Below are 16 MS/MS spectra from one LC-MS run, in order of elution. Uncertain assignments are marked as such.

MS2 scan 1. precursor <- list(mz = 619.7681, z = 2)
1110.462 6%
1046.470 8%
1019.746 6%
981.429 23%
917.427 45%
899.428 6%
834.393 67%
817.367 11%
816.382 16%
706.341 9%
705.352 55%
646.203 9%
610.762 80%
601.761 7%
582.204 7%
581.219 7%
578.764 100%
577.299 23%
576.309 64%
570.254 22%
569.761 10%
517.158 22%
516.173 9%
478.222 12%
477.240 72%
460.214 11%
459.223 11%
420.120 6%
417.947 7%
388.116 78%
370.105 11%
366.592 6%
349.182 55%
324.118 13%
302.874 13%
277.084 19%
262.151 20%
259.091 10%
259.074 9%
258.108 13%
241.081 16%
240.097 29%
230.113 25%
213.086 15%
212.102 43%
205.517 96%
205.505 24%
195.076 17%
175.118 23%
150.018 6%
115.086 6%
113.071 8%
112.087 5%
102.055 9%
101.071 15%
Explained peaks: y1 +R (175.12), y2 +S (262.15), y3 +S (349.18), y4 +Q (477.24), y5 +V (576.31), y6 +E (705.35), y7 +Q(deam) (834.39), y8 +M(ox) (981.43), y9 +E (1110.46), b2 +QE (258.11), y4-NH3 (460.21), y7-H2O (816.38), y7-NH3 (817.37), y8-CH4SO (917.43), y9-CH4SO (1046.47), b2-H2O (240.10), b2-NH3 (241.08), b3-NH3 (388.12), b4-H2O (516.17), b4-NH3 (517.16), b5-NH3 (646.20), a1 (101.07), a2 (230.11), prec-H2O++ (610.76), int EM(ox)-H2O (259.07), int Q(deam)E (259.09), int EM(ox) (277.08), imm. E (102.06), imm. R-NH3 (112.09)
Shortlist:
  QEM(ox)Q(deam)EVQSSR, confident, 99%
PTMs: oxidation on M3 and deamidation on Q4 | Molecular formula: C47H79N15O22S | Backbone bonds with an ion: 9 of 9 | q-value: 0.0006 | Residues whose order the peaks leave open: none

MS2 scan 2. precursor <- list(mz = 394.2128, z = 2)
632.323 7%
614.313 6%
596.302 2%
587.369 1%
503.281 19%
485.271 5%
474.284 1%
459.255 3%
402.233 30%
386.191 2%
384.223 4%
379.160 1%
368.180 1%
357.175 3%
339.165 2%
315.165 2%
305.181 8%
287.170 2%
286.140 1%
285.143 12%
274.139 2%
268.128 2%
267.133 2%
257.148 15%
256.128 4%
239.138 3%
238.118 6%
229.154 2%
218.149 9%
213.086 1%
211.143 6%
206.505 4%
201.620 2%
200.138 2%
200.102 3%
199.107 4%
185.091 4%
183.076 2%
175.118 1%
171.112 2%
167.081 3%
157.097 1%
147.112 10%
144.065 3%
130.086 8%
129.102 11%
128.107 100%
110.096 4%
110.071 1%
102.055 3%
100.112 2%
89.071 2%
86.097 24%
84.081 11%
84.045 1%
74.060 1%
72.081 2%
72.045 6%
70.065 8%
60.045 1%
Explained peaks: y1 +K (147.11), y2 +A (218.15), y3 +S (305.18), y4 +P (402.23), y4++ (201.62), y5 +T (503.28), y6 +E (632.32), b2 +(ac)-LE (285.14), b3 +T (386.19), y1-H2O (129.10), y1-NH3 (130.09), y2-H2O (200.14), y3-H2O (287.17), y4-H2O (384.22), y5-H2O (485.27), y6-H2O (614.31), b2-H2O (267.13), b3-H2O (368.18), a1 (128.11), a2 (257.15), int PS-CO (157.10), int PS-H2O (167.08), int TP-CO (171.11), int PS (185.09), int TP (199.11), int PSA-H2O (238.12), int PSA (256.13), int TPS-H2O (268.13), int TPS (286.14), int TPSA (357.18), imm. S (60.05), imm. P (70.07), imm. T (74.06), imm. E-H2O (84.05), imm. K-NH3 (84.08), imm. L/I (86.10), imm. E (102.06)
Shortlist:
  (ac)-LETPSAK, fairly confident, 85%
PTMs: acetylation on the N-terminus | Molecular formula: C34H58N8O13 | Backbone bonds with an ion: 6 of 6 | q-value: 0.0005 | Residues whose order the peaks leave open: none

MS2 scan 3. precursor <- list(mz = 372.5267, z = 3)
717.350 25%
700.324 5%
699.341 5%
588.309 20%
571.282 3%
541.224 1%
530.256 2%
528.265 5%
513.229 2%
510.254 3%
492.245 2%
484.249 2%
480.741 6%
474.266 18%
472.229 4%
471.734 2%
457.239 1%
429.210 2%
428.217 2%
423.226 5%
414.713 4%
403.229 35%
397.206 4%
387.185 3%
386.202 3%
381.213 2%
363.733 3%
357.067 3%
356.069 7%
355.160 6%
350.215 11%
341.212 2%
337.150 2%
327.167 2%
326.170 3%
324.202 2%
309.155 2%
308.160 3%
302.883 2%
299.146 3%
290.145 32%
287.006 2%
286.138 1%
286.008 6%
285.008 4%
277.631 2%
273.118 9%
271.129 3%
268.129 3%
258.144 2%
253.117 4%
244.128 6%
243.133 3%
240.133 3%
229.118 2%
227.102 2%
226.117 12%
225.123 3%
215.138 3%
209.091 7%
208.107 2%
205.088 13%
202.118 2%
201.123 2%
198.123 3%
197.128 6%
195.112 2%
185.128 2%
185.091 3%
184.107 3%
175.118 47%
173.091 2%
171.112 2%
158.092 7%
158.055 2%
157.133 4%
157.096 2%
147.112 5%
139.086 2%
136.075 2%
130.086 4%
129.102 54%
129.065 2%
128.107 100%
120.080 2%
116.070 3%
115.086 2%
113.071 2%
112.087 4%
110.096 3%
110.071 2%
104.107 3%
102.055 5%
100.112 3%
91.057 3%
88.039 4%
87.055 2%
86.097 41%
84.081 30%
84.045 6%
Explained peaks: y1 +R (175.12), y2 +D (290.15), y3 +I (403.23), y3++ (202.12), y4 +A (474.27), y5 +N (588.31), y6 +E (717.35), y7++ +K (423.23), y8++ +D (480.74), b2 +(ac)-LD (271.13), b4 +KE (528.27), y1-NH3 (158.09), y2-NH3 (273.12), y3-NH3 (386.20), y4-NH3 (457.24), y5-NH3 (571.28), y6-H2O (699.34), y6-NH3 (700.32), y7-NH3++ (414.71), y8-H2O++ (471.73), y8-NH3++ (472.23), b2-H2O (253.12), b3-H2O (381.21), b4-H2O (510.25), a1 (128.11), a2 (243.13), int AI-CO (157.13), int AI (185.13), int ID-CO (201.12), int ID (229.12), int KE-H2O (240.13), int DK (244.13), int KE (258.14), imm. E-H2O (84.05), imm. K-NH3 (84.08), imm. L/I (86.10), imm. N (87.06), imm. D (88.04), imm. E (102.06), imm. R-NH3 (112.09)
Shortlist:
  (ac)-LDKENAIDR, tentative, 45%
  (ac)-LDKENALDR, tentative, 45%
I/L variants: identical fragment masses.

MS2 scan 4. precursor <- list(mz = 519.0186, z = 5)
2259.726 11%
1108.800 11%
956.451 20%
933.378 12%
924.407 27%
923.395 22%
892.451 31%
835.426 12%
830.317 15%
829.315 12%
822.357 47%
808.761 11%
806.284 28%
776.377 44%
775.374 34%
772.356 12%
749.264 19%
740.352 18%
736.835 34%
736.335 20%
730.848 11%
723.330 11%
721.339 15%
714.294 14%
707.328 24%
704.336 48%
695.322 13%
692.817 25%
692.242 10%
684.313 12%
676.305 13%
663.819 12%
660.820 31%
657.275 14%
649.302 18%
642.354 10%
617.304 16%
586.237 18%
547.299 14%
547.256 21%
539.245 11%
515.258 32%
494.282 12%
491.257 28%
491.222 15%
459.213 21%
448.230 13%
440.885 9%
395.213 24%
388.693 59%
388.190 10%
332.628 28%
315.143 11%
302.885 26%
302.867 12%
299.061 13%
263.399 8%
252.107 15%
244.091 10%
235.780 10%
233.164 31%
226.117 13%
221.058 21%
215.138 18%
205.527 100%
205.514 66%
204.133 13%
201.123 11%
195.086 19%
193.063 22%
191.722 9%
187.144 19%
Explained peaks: y3 +HM(ox)R (459.21), y8 (956.45), y9++ +H (547.26), y11++ +GF (649.30), y12++ +S (692.82), y13++ +S (736.34), y13+++ (491.22), b2 +GM(diox) (221.06), b7 (692.24), b8 +G (749.26), b9 +G (806.28), y3-CH4SO (395.21), y4-CH4SO (494.28), y7-CH4SO (835.43), y8-CH4SO (892.45), y9-CH4SO++ (515.26), y11-CH4SO++ (617.30), y12-CH4SO++ (660.82), y13-CH4SO++ (704.34), a2 (193.06), y13++ M+1 (736.84)
Shortlist:
  GM(diox)GGHGYGGAGDASSGFHGGHFVHM(ox)R, tentative, 40%

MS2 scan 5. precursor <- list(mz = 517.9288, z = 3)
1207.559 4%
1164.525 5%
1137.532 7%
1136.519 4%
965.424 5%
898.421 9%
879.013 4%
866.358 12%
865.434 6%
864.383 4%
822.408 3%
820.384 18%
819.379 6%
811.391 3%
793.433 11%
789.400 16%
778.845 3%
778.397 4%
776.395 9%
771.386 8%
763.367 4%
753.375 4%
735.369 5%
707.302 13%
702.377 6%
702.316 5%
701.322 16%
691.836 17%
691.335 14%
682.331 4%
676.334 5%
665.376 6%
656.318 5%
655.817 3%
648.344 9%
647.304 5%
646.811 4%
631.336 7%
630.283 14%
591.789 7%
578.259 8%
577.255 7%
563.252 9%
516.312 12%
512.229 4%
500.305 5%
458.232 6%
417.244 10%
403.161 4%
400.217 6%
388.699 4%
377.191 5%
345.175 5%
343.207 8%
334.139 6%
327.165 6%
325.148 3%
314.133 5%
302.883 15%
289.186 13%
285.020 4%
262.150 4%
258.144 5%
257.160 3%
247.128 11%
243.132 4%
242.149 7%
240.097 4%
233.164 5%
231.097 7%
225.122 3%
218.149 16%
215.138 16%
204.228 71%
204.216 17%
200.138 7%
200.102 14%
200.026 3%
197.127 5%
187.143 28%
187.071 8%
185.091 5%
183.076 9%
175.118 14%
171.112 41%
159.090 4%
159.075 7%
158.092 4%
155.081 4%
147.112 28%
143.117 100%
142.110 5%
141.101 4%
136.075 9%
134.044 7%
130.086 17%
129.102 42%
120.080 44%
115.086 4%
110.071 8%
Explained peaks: -
Shortlist: no peptide assigned

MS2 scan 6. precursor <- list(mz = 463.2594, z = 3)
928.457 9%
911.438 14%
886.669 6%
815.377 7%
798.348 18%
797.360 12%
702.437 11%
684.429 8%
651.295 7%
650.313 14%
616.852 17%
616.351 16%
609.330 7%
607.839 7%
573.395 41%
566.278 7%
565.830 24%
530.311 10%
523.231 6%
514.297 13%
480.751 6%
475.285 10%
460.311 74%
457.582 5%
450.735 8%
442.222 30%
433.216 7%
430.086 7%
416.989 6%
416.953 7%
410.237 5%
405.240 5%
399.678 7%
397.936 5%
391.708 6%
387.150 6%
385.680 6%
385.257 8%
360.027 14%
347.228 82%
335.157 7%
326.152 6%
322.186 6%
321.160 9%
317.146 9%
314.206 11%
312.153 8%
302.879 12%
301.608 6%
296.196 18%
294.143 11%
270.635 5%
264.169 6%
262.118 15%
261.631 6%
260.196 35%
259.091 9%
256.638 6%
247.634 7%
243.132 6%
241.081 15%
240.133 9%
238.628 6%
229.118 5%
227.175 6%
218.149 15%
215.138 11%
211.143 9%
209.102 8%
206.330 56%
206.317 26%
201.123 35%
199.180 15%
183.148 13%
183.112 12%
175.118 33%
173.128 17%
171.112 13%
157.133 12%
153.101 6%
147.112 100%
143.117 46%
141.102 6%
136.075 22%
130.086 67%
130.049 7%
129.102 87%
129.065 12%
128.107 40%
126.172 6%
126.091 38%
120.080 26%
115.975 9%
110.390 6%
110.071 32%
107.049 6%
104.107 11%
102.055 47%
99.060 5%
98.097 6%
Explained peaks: y1 +K (147.11), y2 +L (260.20), y3 +S (347.23), y4 +I (460.31), y5 +L (573.40), y6 +E (702.44), y10++ (609.33), b1 +(ac)-K (171.11), b6 (815.38), b7 +L (928.46), y1-H2O (129.10), y1-NH3 (130.09), y6-H2O (684.43), b2-H2O++ (141.10), b3-H2O (410.24), b4-NH3++ (270.64), b5-NH3++ (335.16), b6-H2O (797.36), b6-NH3 (798.35), b6-NH3++ (399.68), b7-NH3 (911.44), a1 (143.12), prec-NH3+++ (457.58), int LIS-H2O (296.20), int LIS (314.21), imm. E (102.06)
Shortlist:
  (ac)-KKEEEELISLK, fairly confident, 85%
PTMs: acetylation on the N-terminus | Molecular formula: C61H106N14O22 | Backbone bonds with an ion: 7 of 10 | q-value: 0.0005 | Residues whose order the peaks leave open: K2-E5

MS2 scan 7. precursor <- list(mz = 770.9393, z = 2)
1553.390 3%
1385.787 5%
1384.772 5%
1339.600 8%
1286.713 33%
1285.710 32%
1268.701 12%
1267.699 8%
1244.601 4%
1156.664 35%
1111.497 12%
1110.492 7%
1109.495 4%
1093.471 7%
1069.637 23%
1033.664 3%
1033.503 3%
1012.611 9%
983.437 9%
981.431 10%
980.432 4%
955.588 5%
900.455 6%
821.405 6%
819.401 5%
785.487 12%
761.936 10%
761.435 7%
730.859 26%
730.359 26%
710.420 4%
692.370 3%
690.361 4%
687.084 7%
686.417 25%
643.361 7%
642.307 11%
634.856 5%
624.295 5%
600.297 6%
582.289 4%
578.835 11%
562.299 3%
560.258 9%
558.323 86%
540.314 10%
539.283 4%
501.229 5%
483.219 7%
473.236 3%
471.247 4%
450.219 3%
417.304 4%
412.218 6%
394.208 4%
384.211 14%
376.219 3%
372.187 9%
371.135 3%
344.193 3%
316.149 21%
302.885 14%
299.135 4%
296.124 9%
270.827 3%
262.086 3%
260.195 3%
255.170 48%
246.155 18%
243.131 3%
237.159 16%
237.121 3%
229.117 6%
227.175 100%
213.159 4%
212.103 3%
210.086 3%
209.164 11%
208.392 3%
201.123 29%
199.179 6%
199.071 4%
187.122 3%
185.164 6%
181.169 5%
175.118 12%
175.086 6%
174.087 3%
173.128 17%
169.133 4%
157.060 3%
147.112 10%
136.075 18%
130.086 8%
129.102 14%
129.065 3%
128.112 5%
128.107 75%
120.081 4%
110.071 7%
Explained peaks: y1 +R (175.12), y2 +A (246.16), y9 (955.59), y10 +G (1012.61), y11 +G (1069.64), y13 +AQ (1268.70), y13++ (634.86), b2 +SL (201.12), b5 +AAQ (471.25), a2 (173.13), prec-H2O++ (761.44), prec-NH3++ (761.94)
Shortlist:
  SLAAQGGVKGTPARAR picked at isotope +1, doubtful, 35%

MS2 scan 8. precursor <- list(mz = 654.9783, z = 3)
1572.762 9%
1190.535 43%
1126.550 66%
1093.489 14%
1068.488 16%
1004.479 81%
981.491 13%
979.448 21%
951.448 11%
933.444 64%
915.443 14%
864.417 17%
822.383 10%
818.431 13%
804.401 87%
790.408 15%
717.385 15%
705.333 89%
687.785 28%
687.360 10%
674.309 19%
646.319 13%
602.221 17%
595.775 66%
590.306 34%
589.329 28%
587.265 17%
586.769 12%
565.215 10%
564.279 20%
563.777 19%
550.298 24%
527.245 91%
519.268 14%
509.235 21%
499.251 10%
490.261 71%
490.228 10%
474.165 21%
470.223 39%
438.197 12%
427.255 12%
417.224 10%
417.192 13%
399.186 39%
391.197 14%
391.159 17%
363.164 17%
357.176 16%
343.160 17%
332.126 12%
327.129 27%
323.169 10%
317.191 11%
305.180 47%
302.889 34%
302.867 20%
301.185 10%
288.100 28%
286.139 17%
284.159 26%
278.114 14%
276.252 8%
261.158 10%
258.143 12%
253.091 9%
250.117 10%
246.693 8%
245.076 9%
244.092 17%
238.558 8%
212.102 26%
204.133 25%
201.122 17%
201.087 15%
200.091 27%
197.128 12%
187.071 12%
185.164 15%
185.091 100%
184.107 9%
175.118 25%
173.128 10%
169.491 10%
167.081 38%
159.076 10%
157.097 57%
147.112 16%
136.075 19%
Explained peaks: y1 +K (147.11), y2 +G (204.13), y3 +T (305.18), y5 +GQ (490.26), y6 +V (589.33), y7 +Q (717.39), y8 +M(ox) (864.42), y9 +D (979.45), y9++ (490.23), y10 +N (1093.49), y11 +P (1190.54), y11++ (595.78), b2 +(ac)-AA (185.09), b3 +V (284.16), b4 +D (399.19), b5 +A (470.22), b6 +G (527.25), b7 +F (674.31), y11-CH4SO (1126.55), y11-CH4SO++ (563.78), y11-H2O++ (586.77), y11-NH3++ (587.27), b2-H2O (167.08), b6-H2O (509.24), a2 (157.10), a6 (499.25), a7 (646.32), int DAG (244.09), int AVD (286.14), int PND (327.13), int VDAG (343.16), int AVDA (357.18), int DAGF (391.16), int PNDM(ox) (474.17), int PNDM(ox)Q (602.22), y11-CH4SO++ M+1 (564.28)
Shortlist:
  (ac)-AAVDAGFVPNDM(ox)QVGQTGK, fairly confident, 90%
PTMs: acetylation on the N-terminus and oxidation on M12 | Molecular formula: C83H131N23O30S | Backbone bonds with an ion: 16 of 18 | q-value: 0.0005 | Residues whose order the peaks leave open: A1-A2, G15-Q16

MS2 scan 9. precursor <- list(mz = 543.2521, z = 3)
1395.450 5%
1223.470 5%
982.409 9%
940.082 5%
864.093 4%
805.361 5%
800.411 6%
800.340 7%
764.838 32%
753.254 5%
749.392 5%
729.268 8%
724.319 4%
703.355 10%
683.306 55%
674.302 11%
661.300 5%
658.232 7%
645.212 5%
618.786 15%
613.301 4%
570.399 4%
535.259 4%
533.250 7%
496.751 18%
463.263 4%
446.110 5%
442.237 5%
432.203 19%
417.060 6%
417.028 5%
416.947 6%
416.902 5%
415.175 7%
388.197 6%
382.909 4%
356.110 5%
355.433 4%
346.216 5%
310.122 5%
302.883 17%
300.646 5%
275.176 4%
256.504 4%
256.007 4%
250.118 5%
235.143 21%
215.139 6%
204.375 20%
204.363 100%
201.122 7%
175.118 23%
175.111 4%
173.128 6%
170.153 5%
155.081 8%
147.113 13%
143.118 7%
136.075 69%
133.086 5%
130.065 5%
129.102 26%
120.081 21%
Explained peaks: y1 +R (175.12), y3 +PC(cam) (432.20), y4 +T (533.25), y6 +GL (703.36), y7 +P (800.41), y11++ (618.79), y12++ +E (683.31), y13++ +Y (764.84), b5 (658.23), b6 +A (729.27), b9 +VPG (982.41), y3-NH3 (415.18), y12-H2O++ (674.30), a2 (235.14), int PG (155.08), int LT (215.14), imm. Y (136.08)
Shortlist:
  VYEEDAVPGLTPC(cam)R plus a sodium ion in place of a proton (+21.982 Da), site not determined, fairly confident, 90%

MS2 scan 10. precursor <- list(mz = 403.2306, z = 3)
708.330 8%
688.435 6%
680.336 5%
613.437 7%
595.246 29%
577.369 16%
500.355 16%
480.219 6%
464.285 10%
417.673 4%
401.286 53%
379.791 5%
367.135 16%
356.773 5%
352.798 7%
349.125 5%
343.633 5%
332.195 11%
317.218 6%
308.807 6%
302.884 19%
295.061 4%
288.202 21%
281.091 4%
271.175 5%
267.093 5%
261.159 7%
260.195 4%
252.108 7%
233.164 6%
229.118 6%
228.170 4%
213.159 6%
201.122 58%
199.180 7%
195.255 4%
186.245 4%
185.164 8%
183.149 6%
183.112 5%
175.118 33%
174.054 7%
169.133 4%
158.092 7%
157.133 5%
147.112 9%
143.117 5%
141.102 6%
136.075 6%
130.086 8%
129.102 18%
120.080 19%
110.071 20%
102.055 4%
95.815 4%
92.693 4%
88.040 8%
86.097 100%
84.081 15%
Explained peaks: y1 +R (175.12), y2 +I (288.20), y3 +I (401.29), y4 +V (500.36), y5 +L (613.44), b2 +HN (252.11), b3 +N(deam) (367.14), b4 +L (480.22), b5 +D (595.25), b6 +L (708.33), y1-NH3 (158.09), y2-NH3 (271.18), b3-H2O (349.13), a6 (680.34), int LV-CO (185.16), int N(deam)L-CO (201.12), int LV (213.16), int N(deam)L (229.12), imm. L/I (86.10), imm. D (88.04), imm. H (110.07)
Shortlist:
  HNN(deam)LDLVIIR, fairly confident, 90%
  HN(deam)NLDLVIIR, doubtful, 5%
Too few site-determining ions to place the modification firmly.
PTMs: deamidation on N3 | Molecular formula: C53H90N16O16 | Backbone bonds with an ion: 8 of 9 | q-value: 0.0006 | Residues whose order the peaks leave open: H1-N2

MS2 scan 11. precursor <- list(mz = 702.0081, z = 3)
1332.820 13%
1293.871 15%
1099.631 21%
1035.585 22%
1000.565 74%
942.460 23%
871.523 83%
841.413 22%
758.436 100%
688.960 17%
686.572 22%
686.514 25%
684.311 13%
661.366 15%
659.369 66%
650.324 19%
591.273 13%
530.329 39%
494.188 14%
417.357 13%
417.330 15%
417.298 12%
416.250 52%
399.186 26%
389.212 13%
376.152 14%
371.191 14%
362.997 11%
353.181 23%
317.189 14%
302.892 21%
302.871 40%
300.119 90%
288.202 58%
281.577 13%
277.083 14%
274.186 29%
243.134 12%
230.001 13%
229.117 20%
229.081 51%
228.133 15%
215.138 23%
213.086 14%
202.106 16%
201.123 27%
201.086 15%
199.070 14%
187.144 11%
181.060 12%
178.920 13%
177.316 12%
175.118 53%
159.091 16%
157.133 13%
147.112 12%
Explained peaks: y1 +R (175.12), y2 +I (288.20), y4 +LE (530.33), y5 +E (659.37), y6 +V (758.44), y7 +L (871.52), y8 +E (1000.57), y9 +V (1099.63), b2 +(ac)-AD (229.08), b3 +A (300.12), b4 +V (399.19), a2 (201.09), a4 (371.19), int VE-CO (201.12), int EL-CO (215.14), int VQ (228.13), int VE (229.12), int EL (243.13), int EM(ox) (277.08), int EM(ox)V (376.15)
Shortlist:
  (ac)-ADAVQDSEM(ox)VELVELEIR, fairly confident, 85%
PTMs: acetylation on the N-terminus and oxidation on M9 | Molecular formula: C88H146N22O35S | Backbone bonds with an ion: 11 of 17 | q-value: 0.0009 | Residues whose order the peaks leave open: A1-D2, Q5-M9, L15-E16

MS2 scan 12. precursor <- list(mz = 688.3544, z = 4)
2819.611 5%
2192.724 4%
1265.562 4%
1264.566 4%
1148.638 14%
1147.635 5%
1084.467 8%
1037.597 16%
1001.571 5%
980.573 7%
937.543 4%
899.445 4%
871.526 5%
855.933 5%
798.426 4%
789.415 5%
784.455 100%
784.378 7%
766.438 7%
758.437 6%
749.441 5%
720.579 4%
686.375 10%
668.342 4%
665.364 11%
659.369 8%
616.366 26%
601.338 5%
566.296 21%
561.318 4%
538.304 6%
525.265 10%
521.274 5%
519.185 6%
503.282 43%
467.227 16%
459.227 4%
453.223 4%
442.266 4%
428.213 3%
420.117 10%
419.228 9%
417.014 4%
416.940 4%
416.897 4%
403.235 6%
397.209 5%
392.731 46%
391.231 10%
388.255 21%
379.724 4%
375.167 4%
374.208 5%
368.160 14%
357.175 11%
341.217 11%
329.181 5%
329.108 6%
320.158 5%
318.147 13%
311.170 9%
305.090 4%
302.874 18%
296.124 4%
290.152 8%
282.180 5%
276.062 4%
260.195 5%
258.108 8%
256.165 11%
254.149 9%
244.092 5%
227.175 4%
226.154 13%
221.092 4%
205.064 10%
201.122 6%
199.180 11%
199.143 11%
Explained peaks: y2 +LK (260.20), y4 +GA (388.26), y5 +N(deam) (503.28), y6 +I (616.37), y8 +PA (784.46), y8++ (392.73), y9++ +V (442.27), y10 +P (980.57), y11 +G (1037.60), b2 +VV (199.14), b3 +G (256.17), b4 +Y (419.23), b5 +F (566.30), b6 +V (665.36), b10 (1084.47), b12-H2O (1264.57), a4 (391.23), a5 (538.30), int M(ox)G (205.06), int GY (221.09), int N(deam)GA (244.09), int GPV (254.15), int C(cam)D (276.06), int PAI (282.18), int SGC(cam) (305.09), int IM(ox)G (318.15), int VGY (320.16), int AIN(deam)G (357.18), int GYF (368.16), int M(ox)GIG (375.17), int PAIN(deam) (397.21), int SGC(cam)D (420.12), int PTIM(ox) (459.23), int VGYF (467.23), int PAIN(deam)GA (525.27), b12-H2O M+1 (1265.56)
Shortlist:
  VVGYFVSGC(cam)DPTIM(ox)GIGPVPAIN(deam)GALK picked at isotope +1, fairly confident, 90%
PTMs: carbamidomethylation on C9, oxidation on M14 and deamidation on N23 | Molecular formula: C124H197N29O37S2 | Backbone bonds with an ion: 14 of 26 | Residues whose order the peaks leave open: S7-D10, P11-I16, P20-A21, G24-A25, L26-K27

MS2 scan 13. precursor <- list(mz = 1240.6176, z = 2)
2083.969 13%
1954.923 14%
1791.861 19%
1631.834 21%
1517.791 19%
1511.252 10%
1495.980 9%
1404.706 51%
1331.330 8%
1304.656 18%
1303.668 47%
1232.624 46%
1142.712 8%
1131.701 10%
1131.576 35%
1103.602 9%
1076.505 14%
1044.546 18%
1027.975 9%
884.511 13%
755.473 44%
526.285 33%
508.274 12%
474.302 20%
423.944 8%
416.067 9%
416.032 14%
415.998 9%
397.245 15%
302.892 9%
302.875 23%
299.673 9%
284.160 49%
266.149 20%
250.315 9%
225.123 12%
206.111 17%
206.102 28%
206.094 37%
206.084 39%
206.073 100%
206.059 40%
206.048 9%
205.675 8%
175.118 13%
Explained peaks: y1 +R (175.12), y4 +SVL (474.30), y7 +PLA (755.47), y8 +E (884.51), y9 +C(cam) (1044.55), y10 +S (1131.58), y11 +T (1232.62), y12 +A (1303.67), y13 +T (1404.71), y14 +L (1517.79), y15 +N (1631.83), y16 +C(cam) (1791.86), y17 +Y (1954.92), y18 +E (2083.97), b2 +(ac)-LQ (284.16), b3 +L (397.25), b4 +E (526.29), b8 (1076.51), b2-H2O (266.15), b4-H2O (508.27)
Shortlist:
  (ac)-LQLEYC(cam)NLTATSC(cam)EPLASVLR, tentative, 60%

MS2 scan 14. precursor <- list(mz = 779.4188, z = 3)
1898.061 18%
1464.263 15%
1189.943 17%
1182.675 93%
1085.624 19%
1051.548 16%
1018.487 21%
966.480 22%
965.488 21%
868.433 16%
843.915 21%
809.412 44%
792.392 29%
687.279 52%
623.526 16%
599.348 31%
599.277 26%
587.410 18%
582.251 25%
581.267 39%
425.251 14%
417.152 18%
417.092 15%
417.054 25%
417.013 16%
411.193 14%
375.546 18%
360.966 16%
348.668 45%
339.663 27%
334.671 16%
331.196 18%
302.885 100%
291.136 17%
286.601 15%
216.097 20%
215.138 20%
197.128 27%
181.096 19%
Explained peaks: y5 (587.41), y9 (1085.62), y10 +P (1182.68), b6 (599.28), b8 +PL (809.41), b6-H2O (581.27), b6-NH3 (582.25), b8-NH3 (792.39)
Shortlist:
  QPSQASPLASSVPTSYFLLTLK picked at isotope +1, tentative, 60%

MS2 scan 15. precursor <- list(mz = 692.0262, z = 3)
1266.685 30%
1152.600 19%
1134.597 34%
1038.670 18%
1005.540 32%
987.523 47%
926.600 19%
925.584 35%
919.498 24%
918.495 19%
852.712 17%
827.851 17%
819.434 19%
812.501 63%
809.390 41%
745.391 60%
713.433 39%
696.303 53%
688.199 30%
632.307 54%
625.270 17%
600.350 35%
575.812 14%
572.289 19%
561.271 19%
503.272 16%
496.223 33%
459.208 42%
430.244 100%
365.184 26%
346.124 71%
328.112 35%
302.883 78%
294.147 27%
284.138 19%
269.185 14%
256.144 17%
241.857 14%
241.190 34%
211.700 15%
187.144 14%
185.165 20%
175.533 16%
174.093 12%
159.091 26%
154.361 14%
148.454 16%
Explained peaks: y2 +M(ox)K (294.15), y3 +A (365.18), y4 +M (496.22), y5 +E (625.27), y6 +A (696.30), y7 +L (809.39), b2 +(ac)-LL (269.19), b7 (819.43), b8 +V (918.50), b9 +S (1005.54), b9++ (503.27), b10 +F (1152.60), y5-CH4SO (561.27), y6-CH4SO (632.31), b6-NH3 (745.39), b9-H2O (987.52), b10-H2O (1134.60), a2 (241.19)
Shortlist:
  (ac)-LLVEHQGVSFLLAEMAM(ox)K, leaning, 75%

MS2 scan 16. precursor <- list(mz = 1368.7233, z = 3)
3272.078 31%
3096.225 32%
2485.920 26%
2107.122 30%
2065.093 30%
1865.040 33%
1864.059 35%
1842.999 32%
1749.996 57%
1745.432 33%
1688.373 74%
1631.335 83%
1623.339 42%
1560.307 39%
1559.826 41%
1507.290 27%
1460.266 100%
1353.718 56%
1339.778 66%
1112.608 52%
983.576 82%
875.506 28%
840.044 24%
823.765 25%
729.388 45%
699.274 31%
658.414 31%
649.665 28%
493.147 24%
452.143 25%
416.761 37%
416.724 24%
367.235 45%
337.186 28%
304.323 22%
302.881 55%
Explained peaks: y6 (658.41), y9 +PID (983.58), y10 +E (1112.61), y12 +VK (1339.78), y16 (1750.00), y16++ (875.51), y17 +N(deam) (1865.04), y19 +AE (2065.09), y25++ (1353.72), y28++ +GGV (1460.27), y30++ +AQ (1559.83), y33++ +IGS (1688.37), y36++ +PVL (1843.00), b7 (729.39), y32-NH3++ (1623.34), int GPVL (367.24)
Shortlist:
  SFQGPVLIGSAQGGVNIEDVAAEN(deam)PEAIVKEPIDIVEGIK, leaning, 65%
  SFQGPVLIGSAQGGVN(deam)IEDVAAENPEAIVKEPIDIVEGIK, doubtful, 20%
Too few site-determining ions to place the modification firmly.

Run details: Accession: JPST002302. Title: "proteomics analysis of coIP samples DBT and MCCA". Species sampled: Mus musculus. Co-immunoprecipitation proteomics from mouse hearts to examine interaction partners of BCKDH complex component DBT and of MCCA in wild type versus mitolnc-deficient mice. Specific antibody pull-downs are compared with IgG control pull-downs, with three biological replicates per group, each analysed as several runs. Conditions of this sample: genotype: wild type; treatment: anti-MCCA antibody pull-down. Digestion enzyme: trypsin. Measured on Q Exactive (HCD).